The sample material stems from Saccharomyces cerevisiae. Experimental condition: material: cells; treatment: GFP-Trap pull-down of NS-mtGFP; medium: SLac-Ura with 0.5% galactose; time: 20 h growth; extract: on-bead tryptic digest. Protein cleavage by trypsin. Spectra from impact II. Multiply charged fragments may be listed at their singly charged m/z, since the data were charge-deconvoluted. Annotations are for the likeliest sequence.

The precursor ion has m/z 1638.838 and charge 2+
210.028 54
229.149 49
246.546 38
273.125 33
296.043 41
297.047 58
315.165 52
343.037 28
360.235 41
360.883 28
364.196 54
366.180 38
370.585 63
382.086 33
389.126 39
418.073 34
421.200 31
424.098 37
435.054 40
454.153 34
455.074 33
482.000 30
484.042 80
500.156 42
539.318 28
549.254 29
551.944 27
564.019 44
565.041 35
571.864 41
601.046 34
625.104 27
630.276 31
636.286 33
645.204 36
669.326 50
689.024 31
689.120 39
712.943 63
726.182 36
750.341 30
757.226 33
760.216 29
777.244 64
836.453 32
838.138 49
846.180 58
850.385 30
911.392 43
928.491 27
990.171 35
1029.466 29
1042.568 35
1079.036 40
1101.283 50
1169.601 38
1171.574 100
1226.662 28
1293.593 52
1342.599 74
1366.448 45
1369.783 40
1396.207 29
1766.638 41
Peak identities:
y13	1293.593
y9	911.392
b12	1169.601
y6	636.286
y5	549.254
b10	928.491
Interpretation: TSIANALAGELQVPFISISAPSVVSGMSGESEK (weak, 60%)